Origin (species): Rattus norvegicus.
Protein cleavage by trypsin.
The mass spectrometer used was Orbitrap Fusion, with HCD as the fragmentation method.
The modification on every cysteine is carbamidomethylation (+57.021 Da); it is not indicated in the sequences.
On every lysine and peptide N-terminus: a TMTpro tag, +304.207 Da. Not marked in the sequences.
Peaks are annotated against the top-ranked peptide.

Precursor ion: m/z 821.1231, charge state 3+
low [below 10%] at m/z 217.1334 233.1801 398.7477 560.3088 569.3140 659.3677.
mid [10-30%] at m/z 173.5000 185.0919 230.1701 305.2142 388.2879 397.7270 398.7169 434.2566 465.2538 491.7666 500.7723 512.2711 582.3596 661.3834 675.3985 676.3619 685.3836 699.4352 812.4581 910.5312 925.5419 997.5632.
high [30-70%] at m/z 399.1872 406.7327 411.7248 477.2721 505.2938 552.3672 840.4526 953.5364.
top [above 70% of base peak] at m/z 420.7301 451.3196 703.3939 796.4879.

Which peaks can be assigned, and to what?
451.3196 is y(1)+ | 552.3672 is y(2)+ | 699.4352 is y(3)+ | 796.4879 is y(4)+ | 398.7477 is y(4)++ | 910.5312 is y(5)+ | 997.5632 is y(6)+ | 434.2566 is b(1)+ | 505.2938 is b(2)+ | 703.3939 is b(4)+ | 840.4526 is b(5)+ | 420.7301 is b(5)++ | 953.5364 is b(6)+ | 477.2721 is b(6)++ | 569.3140 is b(8)++ | 676.3619 is b(10)++ | 685.3836 is b(4)-H2O+ | 411.7248 is b(5)-H2O++ | 560.3088 is b(8)-H2O++ | 675.3985 is a(4)+ | 812.4581 is a(5)+ | 925.5419 is a(6)+ | 185.0919 is internal PS | 399.1872 is internal PSVD | 512.2711 is internal PSVDL | 305.2142 is intact tag

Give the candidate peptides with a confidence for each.
EAPTHLPSVDLSNPFTK (high)

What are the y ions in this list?
y1, y2, y3, y4, y5 and y6.

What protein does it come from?
Regulation of nuclear pre-mRNA domain containing 2 (Rprd2, A0A0G2JTD1), residues 1230 to 1246.